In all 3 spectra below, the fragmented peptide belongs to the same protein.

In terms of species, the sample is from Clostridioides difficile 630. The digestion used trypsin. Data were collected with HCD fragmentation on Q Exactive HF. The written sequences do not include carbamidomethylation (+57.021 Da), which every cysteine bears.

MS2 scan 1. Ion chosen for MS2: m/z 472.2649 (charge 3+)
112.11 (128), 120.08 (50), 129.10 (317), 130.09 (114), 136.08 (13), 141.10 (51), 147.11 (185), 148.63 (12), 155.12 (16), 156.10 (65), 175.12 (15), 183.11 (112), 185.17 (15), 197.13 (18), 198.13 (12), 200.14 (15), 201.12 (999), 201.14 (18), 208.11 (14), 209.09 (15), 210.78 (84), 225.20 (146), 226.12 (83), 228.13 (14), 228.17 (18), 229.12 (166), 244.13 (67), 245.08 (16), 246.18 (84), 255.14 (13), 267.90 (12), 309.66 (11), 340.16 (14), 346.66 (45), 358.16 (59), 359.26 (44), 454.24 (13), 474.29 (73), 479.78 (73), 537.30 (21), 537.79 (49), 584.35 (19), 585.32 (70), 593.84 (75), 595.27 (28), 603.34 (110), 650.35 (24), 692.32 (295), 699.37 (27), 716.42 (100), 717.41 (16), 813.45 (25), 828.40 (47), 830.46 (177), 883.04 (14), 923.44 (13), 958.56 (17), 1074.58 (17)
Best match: DLLDKNIEDIVK
Conf.: almost certain, 99%
Explained peaks: 201.12 is a2, 129.10 is y1-H2O, 147.11 is y1, 830.46 is y7, 229.12 is b2, 130.09 is y1-NH3, 603.34 is y5, 716.42 is y6, 246.18 is y2, 593.84 is y10++, 474.29 is y4, 479.78 is y8++, 585.32 is b5, 244.13 is int. DK, 358.16 is int. IED, 359.26 is y3, 699.37 is b6, 537.30 is y9++, 228.17 is y2-H2O, 958.56 is y8, 245.08 is int. ED, 200.14 is int. NI-CO, 228.13 is int. NI

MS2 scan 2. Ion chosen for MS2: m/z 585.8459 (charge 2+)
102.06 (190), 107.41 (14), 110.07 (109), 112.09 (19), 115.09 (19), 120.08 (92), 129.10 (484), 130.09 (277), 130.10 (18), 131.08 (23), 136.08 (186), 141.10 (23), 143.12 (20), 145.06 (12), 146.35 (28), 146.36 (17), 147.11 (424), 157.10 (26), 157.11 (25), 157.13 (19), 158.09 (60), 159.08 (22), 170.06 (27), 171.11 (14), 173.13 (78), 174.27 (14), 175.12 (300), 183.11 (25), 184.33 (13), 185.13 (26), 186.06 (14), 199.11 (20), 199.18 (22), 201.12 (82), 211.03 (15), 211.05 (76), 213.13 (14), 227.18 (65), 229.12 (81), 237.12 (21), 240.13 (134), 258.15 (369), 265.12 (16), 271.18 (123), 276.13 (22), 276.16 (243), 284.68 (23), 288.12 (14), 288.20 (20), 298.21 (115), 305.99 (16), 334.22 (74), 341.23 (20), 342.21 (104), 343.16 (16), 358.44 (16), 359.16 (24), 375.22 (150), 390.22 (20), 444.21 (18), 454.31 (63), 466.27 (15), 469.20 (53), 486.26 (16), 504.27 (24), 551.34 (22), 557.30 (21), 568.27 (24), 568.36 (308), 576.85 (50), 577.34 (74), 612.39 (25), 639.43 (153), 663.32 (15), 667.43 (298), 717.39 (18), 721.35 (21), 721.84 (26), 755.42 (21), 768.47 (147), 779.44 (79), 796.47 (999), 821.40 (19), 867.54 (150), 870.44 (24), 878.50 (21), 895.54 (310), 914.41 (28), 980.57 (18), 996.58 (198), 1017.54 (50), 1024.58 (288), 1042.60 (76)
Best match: RALINVEVEK
Conf.: almost certain, 99%
Explained peaks: 796.47 is b7, 129.10 is y1-H2O, 147.11 is y1, 258.15 is y2-H2O, 895.54 is b8, 568.36 is b5, 667.43 is b6, 1024.58 is b9, 130.09 is y1-NH3, 276.16 is y2, 996.58 is y9-H2O, 102.06 is immonium E, 639.43 is a6, 375.22 is y3, 867.54 is a8, 768.47 is a7, 298.21 is int. ALI, 201.12 is int. VE-CO, 229.12 is int. VE, 779.44 is b7-NH3, 334.22 is b6++, 577.34 is p-NH3++, 227.18 is int. LI, 454.31 is b4, 576.85 is p-H2O++, 185.13 is int. AL, 504.27 is y4, 284.68 is b5++, 199.18 is int. LI-CO, 551.34 is b5-NH3, 878.50 is b8-NH3, 390.22 is b7-NH3++, 341.23 is b3, 157.13 is int. AL-CO, 112.09 is immonium R-NH3, 486.26 is y4-H2O

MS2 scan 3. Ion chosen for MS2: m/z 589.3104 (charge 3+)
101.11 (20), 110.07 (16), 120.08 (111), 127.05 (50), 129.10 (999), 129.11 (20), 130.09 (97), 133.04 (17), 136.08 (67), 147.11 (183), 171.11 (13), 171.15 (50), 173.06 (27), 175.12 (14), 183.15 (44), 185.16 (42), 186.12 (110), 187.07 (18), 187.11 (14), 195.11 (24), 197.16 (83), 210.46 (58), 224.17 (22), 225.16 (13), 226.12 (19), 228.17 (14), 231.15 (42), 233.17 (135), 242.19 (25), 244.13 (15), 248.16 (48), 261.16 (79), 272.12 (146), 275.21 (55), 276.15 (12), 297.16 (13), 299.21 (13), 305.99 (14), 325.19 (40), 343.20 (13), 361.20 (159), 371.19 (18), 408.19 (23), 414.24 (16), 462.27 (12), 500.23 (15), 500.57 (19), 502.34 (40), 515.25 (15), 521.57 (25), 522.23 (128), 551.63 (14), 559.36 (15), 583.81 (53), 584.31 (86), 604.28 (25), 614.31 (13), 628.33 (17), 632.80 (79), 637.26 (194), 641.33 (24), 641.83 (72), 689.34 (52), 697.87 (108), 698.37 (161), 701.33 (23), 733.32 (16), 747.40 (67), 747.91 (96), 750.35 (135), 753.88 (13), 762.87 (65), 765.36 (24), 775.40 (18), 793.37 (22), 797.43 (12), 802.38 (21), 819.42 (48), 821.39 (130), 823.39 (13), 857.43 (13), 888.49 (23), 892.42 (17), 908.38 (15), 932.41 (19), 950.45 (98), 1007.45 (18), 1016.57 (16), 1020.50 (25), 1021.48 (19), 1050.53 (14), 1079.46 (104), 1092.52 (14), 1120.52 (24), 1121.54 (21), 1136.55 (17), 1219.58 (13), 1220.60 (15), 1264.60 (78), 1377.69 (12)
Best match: KLFIGKEEAIDNCTK
Conf.: almost certain, 99%
Explained peaks: 129.10 is y1-H2O, 637.26 is y5, 147.11 is y1, 750.35 is y6, 821.39 is y7, 522.23 is y4, 120.08 is immonium F, 186.12 is b3-H2O++, 1079.46 is y9, 130.09 is y1-NH3, 632.80 is y11++, 1264.60 is y11, 762.87 is y13++, 689.34 is y12++, 819.42 is y14++, 248.16 is y2, 502.34 is b4, 242.19 is b2, 604.28 is y10++, 408.19 is y3, 224.17 is b2-H2O, 101.11 is a1, 932.41 is y8-H2O, 133.04 is immonium C(cam), 1016.57 is b9, 733.32 is y6-NH3, 559.36 is b5, 299.21 is int. IGK, 753.88 is y13-H2O++, 225.16 is b2-NH3, 1377.69 is y12

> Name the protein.
Cyclic-di-AMP phosphodiesterase (CD630_36590, Q181R1).

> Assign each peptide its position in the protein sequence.
DLLDKNIEDIVK (111-122), RALINVEVEK (210-219), KLFIGKEEAIDNCTK (408-422).

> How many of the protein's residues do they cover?
Out of 664 residues, 37; that is 6%.